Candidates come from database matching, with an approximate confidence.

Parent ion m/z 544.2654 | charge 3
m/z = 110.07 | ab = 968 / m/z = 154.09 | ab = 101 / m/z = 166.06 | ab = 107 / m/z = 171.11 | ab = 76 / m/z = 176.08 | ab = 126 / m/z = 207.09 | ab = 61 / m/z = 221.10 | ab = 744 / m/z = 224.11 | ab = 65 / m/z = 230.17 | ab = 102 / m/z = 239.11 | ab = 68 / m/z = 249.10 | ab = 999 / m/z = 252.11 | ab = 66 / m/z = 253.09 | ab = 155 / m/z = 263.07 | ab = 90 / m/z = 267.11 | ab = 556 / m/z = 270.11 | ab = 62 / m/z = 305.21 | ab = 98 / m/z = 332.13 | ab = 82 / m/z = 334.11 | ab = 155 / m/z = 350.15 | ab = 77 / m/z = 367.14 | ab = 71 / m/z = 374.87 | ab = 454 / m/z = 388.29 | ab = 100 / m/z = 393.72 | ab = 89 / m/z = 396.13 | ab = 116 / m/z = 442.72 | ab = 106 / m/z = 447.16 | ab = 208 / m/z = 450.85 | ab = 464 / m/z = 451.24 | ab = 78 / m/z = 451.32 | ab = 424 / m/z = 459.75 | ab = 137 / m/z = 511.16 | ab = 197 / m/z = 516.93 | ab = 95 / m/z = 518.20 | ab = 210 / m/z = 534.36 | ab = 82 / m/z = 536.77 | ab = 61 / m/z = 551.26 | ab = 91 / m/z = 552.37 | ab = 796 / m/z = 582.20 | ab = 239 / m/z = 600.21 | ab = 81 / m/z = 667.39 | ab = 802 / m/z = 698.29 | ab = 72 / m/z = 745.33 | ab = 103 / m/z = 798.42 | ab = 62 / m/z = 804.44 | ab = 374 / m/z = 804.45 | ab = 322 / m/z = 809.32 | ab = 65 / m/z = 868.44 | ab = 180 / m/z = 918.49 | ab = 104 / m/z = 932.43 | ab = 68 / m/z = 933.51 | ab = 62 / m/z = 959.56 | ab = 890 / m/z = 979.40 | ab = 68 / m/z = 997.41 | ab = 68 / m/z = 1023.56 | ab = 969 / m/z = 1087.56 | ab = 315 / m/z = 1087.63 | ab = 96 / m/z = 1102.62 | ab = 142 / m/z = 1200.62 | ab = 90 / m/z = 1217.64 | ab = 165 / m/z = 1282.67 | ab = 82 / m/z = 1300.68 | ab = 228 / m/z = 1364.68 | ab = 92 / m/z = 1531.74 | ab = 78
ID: EHM(ox)DAINHDTK(tmtpro) - 0.99
Modified residues: oxidation on M3 and a TMTpro tag on K11
Elemental formula: C61[13C]7H108N18[15N]2O24S
Share of listed intensity explained: 53%
Backbone bonds with an ion: 9 of 10
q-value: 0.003
Order not fixed by the main ion series: E1-H2
Annotated peaks: 249.10 [b2-H2O], 110.07 [immonium H], 667.39 [y3], 552.37 [y2], 267.11 [b2], 451.32 [y1], 804.45 [y4], 582.20 [b5-H2O], 1300.68 [y9-CH4SO], 511.16 [b4-H2O], 1217.64 [y8], 334.11 [M(ox)DA internal], 253.09 [HD internal], 1102.62 [y7], 459.75 [y5(2+)], 396.13 [b3-H2O], 918.49 [y5], 305.21 [cleaved tag], 1364.68 [y9], 263.07 [M(ox)D internal], 1200.62 [y8-NH3], 393.72 [y4-H2O(2+)], 534.36 [y2-H2O], 600.21 [b5], 451.24 [y5-NH3(2+)], 350.15 [b3-CH4SO], 367.14 [NHD internal], 239.11 [a2], 252.11 [NH internal], 809.32 [b7-H2O], 224.11 [NH-CO internal]

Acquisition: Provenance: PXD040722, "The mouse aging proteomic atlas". Species: Mus musculus. Conditions of this sample: strain: C57BL/6J; genotype: wild type; mixed in run: ages 6, 15, 24 and 30 months. The digestion used trypsin. Measured on Orbitrap Fusion Lumos.